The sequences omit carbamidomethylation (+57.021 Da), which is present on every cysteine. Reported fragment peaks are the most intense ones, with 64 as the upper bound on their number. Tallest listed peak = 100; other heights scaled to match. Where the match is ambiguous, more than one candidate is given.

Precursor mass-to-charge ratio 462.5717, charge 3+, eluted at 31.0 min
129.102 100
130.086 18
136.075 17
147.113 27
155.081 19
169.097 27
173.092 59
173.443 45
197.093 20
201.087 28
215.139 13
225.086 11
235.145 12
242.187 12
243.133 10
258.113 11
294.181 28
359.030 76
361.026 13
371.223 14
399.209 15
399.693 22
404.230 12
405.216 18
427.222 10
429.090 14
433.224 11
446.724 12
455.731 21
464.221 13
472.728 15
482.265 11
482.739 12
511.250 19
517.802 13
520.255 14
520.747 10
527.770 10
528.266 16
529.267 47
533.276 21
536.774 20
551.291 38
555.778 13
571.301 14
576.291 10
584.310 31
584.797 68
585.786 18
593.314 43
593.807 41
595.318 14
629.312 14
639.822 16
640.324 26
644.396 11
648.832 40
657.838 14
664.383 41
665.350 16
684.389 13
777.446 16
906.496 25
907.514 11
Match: AEIKELLEQFK + a calcium ion in place of two protons (+37.947 Da) (site open)
Match confidence: high
Taxon: Fusobacterium nucleatum | Neutral mass: 1384.693 Da
Peak labels: 129.102 y1-H2O | 130.086 y1-NH3 | 147.113 y1 | 173.092 a2 | 201.087 b2 | 294.181 y2 | 399.693 y6-NH3^2+ | 404.230 y3-H2O | 405.216 y3-NH3 | 472.728 y7^2+ | 482.739 b8^2+ | 527.770 y8-H2O^2+ | 528.266 y8-NH3^2+ | 536.774 y8^2+ | 571.301 b5 | 584.310 y9-H2O^2+ | 584.797 y9-NH3^2+ | 593.314 y9^2+ | 648.832 y10-H2O^2+ | 657.838 y10^2+ | 684.389 b6

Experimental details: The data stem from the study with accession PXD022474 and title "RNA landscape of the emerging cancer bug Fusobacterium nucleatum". The biological material was derived from Fusobacterium nucleatum subsp. nucleatum ATCC 23726. Recorded for this sample: strain: ATCC 23726. The proteins underwent trypsin digestion. Acquisition details: instrument Orbitrap Fusion, fragmentation HCD.